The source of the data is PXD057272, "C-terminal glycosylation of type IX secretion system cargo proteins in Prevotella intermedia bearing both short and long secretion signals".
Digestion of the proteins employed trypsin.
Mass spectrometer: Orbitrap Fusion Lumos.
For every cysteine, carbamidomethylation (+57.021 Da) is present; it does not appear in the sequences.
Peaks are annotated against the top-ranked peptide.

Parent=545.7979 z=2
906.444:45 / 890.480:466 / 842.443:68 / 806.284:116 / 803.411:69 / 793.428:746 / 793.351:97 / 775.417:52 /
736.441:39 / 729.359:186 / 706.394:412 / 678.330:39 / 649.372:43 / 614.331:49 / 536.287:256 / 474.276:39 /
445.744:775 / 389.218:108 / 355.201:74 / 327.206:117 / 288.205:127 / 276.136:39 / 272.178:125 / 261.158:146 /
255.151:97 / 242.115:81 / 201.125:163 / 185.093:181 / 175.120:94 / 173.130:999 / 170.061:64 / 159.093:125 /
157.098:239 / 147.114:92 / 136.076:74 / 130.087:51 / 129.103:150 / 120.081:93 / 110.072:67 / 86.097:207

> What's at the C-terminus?
Lysine, K.

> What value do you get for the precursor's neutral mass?
1089.581 Da, from (m/z − 1.00728) × 2.

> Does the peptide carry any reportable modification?
No modification to report.

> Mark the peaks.
147.114 → y(1)+ +K
261.158 → y(3)+ +GG
389.218 → y(4)+ +Q
536.287 → y(5)+ +F
649.372 → y(6)+ +I
706.394 → y(7)+ +G
793.428 → y(8)+ +S
890.480 → y(9)+ +P
445.744 → y(9)++
201.125 → b(2)+ +SI
129.103 → y(1)-H2O+
130.087 → y(1)-NH3+
775.417 → y(8)-H2O+
173.130 → a(2)+
157.098 → PS-CO internal
185.093 → PS internal
242.115 → PSG internal
276.136 → FQ internal
355.201 → IPSG internal
86.097 → immonium L/I
120.081 → immonium F

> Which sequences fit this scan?
SIPSGIFQGGK, 99%

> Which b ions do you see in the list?
b2.